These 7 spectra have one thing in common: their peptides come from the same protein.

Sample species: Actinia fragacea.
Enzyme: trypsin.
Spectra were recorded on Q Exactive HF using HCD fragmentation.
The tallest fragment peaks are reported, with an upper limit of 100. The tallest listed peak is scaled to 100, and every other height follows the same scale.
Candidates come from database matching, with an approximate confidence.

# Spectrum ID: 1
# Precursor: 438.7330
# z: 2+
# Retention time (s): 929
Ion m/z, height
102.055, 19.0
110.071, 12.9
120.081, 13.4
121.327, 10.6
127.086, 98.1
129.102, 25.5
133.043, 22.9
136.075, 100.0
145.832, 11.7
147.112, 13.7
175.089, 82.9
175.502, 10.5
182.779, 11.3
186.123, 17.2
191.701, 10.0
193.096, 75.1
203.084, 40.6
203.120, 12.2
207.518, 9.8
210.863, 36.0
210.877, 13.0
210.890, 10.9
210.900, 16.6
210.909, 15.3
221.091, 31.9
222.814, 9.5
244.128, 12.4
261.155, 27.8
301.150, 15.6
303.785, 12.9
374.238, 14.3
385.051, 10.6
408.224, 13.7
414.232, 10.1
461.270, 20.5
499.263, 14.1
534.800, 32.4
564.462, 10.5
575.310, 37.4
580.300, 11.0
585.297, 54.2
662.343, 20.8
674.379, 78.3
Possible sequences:
1. AMVNSLNK (confidence 99%)
Matched peaks:
m/z 147.112: y(1)
m/z 261.155: y(2)
m/z 374.238: y(3)
m/z 461.270: y(4)
m/z 575.310: y(5)
m/z 674.379: y(6)
m/z 203.084: b(2)
m/z 129.102: y(1)-H2O
m/z 244.128: y(2)-NH3
m/z 175.089: a(2)
m/z 301.150: internal VNS
m/z 414.232: internal VNSL

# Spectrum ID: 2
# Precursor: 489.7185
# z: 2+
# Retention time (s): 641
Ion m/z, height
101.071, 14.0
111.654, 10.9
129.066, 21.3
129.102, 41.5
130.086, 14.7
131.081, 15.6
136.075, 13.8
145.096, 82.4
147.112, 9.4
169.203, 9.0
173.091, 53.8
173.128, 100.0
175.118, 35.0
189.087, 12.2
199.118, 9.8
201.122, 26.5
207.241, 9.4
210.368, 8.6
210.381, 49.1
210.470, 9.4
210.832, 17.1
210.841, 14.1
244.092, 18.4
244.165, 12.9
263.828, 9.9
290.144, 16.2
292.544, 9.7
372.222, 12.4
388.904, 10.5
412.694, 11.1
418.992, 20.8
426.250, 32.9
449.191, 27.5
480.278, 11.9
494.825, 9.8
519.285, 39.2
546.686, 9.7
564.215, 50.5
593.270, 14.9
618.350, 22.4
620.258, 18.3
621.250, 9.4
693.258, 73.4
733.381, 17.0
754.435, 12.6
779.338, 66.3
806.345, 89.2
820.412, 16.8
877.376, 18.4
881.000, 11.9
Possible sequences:
1. TALEDC[Carbamidomethyl]NR (confidence 99%)
Matched peaks:
m/z 175.118: y(1)
m/z 449.191: y(3)
m/z 564.215: y(4)
m/z 693.258: y(5)
m/z 806.345: y(6)
m/z 877.376: y(7)
m/z 173.091: b(2)
m/z 145.096: a(2)

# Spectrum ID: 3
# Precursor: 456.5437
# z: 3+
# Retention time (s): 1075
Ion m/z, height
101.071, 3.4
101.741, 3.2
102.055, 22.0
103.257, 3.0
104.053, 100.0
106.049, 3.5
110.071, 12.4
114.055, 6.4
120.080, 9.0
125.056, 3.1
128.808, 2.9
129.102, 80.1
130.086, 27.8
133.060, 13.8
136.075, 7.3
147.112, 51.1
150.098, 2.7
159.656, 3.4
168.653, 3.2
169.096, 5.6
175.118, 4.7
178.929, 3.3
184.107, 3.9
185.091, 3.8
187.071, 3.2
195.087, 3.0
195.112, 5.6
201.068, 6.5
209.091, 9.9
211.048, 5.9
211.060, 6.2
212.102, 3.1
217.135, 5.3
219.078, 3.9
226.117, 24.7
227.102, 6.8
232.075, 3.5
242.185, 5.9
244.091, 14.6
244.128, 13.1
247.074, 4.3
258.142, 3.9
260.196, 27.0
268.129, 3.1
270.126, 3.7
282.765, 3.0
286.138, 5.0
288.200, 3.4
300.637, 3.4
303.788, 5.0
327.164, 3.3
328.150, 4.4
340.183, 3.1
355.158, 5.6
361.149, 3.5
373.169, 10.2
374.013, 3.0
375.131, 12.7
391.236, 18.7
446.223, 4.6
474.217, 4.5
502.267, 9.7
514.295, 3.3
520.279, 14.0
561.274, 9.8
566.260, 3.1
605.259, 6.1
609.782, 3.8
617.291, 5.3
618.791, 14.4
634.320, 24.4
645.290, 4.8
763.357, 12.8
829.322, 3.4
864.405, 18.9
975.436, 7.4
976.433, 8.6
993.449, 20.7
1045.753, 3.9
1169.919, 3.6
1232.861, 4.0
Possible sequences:
1. MDKETENEMLK (confidence 99%)
Matched peaks:
m/z 147.112: y(1)
m/z 260.196: y(2)
m/z 391.236: y(3)
m/z 520.279: y(4)
m/z 634.320: y(5)
m/z 763.357: y(6)
m/z 864.405: y(7)
m/z 993.449: y(8)
m/z 561.274: y(9)²⁺
m/z 618.791: y(10)²⁺
m/z 247.074: b(2)
m/z 605.259: b(5)
m/z 129.102: y(1)-H2O
m/z 130.086: y(1)-NH3
m/z 242.185: y(2)-H2O
m/z 502.267: y(4)-H2O
m/z 617.291: y(5)-NH3
m/z 975.436: y(8)-H2O
m/z 976.433: y(8)-NH3
m/z 609.782: y(10)-H2O²⁺
m/z 219.078: a(2)
m/z 244.091: internal EN
m/z 244.128: internal DK
m/z 258.142: internal KE
m/z 355.158: internal DKE-H2O
m/z 373.169: internal DKE
m/z 375.131: internal NEM
m/z 474.217: internal DKET
m/z 102.055: imm. E
m/z 104.053: imm. M

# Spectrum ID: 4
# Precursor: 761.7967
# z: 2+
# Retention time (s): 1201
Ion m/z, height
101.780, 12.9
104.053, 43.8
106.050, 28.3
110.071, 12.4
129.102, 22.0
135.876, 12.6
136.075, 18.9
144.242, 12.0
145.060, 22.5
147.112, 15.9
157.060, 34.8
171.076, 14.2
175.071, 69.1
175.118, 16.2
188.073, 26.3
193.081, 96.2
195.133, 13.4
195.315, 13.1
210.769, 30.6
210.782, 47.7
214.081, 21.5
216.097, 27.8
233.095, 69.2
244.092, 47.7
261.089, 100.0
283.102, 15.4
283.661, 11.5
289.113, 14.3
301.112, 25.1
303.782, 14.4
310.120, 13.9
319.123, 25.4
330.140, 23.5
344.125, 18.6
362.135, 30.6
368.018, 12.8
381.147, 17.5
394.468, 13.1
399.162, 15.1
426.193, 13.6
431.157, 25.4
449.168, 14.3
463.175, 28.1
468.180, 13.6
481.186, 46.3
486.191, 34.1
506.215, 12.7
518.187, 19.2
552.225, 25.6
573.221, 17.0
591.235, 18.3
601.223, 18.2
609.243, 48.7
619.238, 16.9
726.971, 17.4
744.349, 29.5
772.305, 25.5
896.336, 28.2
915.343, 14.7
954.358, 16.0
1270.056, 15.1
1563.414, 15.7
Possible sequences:
1. METSSTNYGAGSGSSS (confidence 99%)
Matched peaks:
m/z 106.050: y(1)
m/z 193.081: y(2)
m/z 481.186: y(6)
m/z 552.225: y(7)
m/z 609.243: y(8)
m/z 772.305: y(9)
m/z 261.089: b(2)
m/z 362.135: b(3)
m/z 449.168: b(4)
m/z 175.071: y(2)-H2O
m/z 319.123: y(4)-H2O
m/z 463.175: y(6)-H2O
m/z 591.235: y(8)-H2O
m/z 344.125: b(3)-H2O
m/z 431.157: b(4)-H2O
m/z 518.187: b(5)-H2O
m/z 619.238: b(6)-H2O
m/z 896.336: b(8)-H2O
m/z 954.358: b(9)-NH3
m/z 233.095: a(2)
m/z 145.060: internal GS
m/z 216.097: internal TN
m/z 289.113: internal GSGS
m/z 104.053: imm. M
m/z 136.075: imm. Y

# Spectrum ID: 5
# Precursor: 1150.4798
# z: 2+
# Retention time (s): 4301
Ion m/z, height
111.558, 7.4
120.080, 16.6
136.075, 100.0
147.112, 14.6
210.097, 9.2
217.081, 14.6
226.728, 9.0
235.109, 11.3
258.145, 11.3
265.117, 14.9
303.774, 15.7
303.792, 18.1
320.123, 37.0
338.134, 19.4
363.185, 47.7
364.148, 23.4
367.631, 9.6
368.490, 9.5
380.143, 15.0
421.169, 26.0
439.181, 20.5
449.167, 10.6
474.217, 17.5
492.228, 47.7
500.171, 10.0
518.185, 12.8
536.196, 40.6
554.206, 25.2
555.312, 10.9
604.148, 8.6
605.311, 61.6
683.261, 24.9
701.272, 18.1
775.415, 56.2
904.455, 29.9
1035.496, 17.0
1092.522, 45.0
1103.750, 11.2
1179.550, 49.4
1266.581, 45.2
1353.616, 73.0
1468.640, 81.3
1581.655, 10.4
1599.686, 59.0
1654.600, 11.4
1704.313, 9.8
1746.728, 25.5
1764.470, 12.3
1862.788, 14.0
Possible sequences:
1. SSYTDFMDSSSGMEGLLESEK (confidence 99%)
Matched peaks:
m/z 147.112: y(1)
m/z 363.185: y(3)
m/z 492.228: y(4)
m/z 605.311: y(5)
m/z 775.415: y(7)
m/z 904.455: y(8)
m/z 1035.496: y(9)
m/z 1092.522: y(10)
m/z 1179.550: y(11)
m/z 1266.581: y(12)
m/z 1353.616: y(13)
m/z 1468.640: y(14)
m/z 1599.686: y(15)
m/z 338.134: b(3)
m/z 439.181: b(4)
m/z 554.206: b(5)
m/z 701.272: b(6)
m/z 258.145: y(2)-H2O
m/z 474.217: y(4)-H2O
m/z 1581.655: y(15)-H2O
m/z 320.123: b(3)-H2O
m/z 421.169: b(4)-H2O
m/z 536.196: b(5)-H2O
m/z 683.261: b(6)-H2O
m/z 217.081: internal TD
m/z 265.117: internal YT
m/z 364.148: internal TDF
m/z 380.143: internal YTD
m/z 120.080: imm. F
m/z 136.075: imm. Y

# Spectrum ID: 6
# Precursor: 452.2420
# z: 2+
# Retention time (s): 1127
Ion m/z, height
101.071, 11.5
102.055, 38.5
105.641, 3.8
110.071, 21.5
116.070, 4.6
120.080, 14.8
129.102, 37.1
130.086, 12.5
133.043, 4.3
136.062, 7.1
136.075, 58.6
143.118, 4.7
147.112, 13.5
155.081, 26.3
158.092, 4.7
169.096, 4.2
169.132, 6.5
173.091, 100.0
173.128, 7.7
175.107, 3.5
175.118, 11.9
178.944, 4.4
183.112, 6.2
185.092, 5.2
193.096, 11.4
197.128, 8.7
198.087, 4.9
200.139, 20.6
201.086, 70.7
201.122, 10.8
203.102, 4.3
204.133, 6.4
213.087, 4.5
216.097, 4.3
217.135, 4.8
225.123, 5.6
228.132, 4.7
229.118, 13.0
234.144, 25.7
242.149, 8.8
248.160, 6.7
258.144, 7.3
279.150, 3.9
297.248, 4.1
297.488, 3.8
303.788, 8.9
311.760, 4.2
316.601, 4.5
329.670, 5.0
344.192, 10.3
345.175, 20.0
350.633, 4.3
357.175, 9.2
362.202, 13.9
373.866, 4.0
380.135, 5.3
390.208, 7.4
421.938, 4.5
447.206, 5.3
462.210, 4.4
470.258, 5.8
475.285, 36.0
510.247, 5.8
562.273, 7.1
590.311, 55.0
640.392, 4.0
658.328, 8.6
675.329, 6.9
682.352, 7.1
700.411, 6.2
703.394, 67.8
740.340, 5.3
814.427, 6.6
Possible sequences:
1. AEIDIQSK (confidence 99%)
Matched peaks:
m/z 147.112: y(1)
m/z 234.144: y(2)
m/z 362.202: y(3)
m/z 475.285: y(4)
m/z 590.311: y(5)
m/z 703.394: y(6)
m/z 201.086: b(2)
m/z 129.102: y(1)-H2O
m/z 130.086: y(1)-NH3
m/z 344.192: y(3)-H2O
m/z 345.175: y(3)-NH3
m/z 814.427: y(7)-H2O
m/z 740.340: b(7)-NH3
m/z 173.091: a(2)
m/z 198.087: internal QS-H2O
m/z 201.122: internal ID-CO
m/z 216.097: internal QS
m/z 229.118: internal ID
m/z 242.149: internal IQ
m/z 357.175: internal DIQ
m/z 470.258: internal IDIQ
m/z 101.071: imm. Q
m/z 102.055: imm. E

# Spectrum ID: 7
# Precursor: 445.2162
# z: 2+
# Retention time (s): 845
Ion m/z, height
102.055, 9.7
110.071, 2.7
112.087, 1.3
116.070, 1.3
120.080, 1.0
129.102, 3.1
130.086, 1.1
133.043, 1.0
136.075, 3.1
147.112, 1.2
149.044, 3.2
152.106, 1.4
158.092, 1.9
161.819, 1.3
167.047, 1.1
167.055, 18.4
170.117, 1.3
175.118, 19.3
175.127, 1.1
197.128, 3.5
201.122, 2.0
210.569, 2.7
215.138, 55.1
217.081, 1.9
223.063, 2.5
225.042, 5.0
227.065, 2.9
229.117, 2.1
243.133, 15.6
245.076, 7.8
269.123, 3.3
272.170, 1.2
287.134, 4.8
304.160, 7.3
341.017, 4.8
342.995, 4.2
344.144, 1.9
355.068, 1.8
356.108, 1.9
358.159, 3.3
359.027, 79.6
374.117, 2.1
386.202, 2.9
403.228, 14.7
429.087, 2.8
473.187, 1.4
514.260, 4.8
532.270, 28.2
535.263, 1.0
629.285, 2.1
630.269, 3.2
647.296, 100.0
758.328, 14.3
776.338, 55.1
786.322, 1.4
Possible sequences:
1. LEDEVER (confidence 95%)
Matched peaks:
m/z 175.118: y(1)
m/z 304.160: y(2)
m/z 403.228: y(3)
m/z 532.270: y(4)
m/z 647.296: y(5)
m/z 776.338: y(6)
m/z 243.133: b(2)
m/z 358.159: b(3)
m/z 158.092: y(1)-NH3
m/z 287.134: y(2)-NH3
m/z 386.202: y(3)-NH3
m/z 514.260: y(4)-H2O
m/z 629.285: y(5)-H2O
m/z 630.269: y(5)-NH3
m/z 758.328: y(6)-H2O
m/z 215.138: a(2)
m/z 201.122: internal EV-CO
m/z 217.081: internal ED-CO
m/z 227.065: internal ED-H2O
m/z 229.117: internal EV
m/z 245.076: internal ED
m/z 344.144: internal DEV
m/z 356.108: internal EDE-H2O
m/z 374.117: internal EDE
m/z 473.187: internal EDEV
m/z 102.055: imm. E
m/z 112.087: imm. R-NH3

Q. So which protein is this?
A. Major antigen-like (LOC116302485, A0A6P8ILG1, Actinia tenebrosa).